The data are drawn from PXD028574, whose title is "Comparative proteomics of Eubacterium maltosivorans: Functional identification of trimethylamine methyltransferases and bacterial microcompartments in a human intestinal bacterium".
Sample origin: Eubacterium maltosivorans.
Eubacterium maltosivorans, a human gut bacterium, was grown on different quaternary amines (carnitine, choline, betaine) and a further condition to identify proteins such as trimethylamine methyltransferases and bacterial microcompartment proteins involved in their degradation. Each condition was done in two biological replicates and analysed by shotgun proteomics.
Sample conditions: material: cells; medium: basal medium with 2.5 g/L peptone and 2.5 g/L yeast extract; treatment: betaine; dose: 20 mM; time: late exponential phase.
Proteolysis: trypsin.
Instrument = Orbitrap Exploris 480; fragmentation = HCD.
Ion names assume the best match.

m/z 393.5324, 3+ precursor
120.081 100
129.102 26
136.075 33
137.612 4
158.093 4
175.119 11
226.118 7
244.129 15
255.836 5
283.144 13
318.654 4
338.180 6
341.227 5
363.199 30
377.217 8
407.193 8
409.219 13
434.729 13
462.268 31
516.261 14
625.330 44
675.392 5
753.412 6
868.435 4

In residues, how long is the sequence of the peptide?
Its length is 9 residues.

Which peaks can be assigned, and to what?
120.081 imm(F) | 136.075 imm(Y) | 158.093 y1-17 | 175.119 y1 | 244.129 DK internal | 283.144 a2 | 363.199 y3 | 377.217 y6(2+) | 407.193 YDK internal | 434.729 y7(2+) | 462.268 y4 | 516.261 y8(2+) | 625.330 y5

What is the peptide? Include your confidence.
FYDKYVSTR - near certain

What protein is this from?
Trimethylamine methyltransferase (CPZ25_013865, A0A4P9C9U6), residues 7 to 15.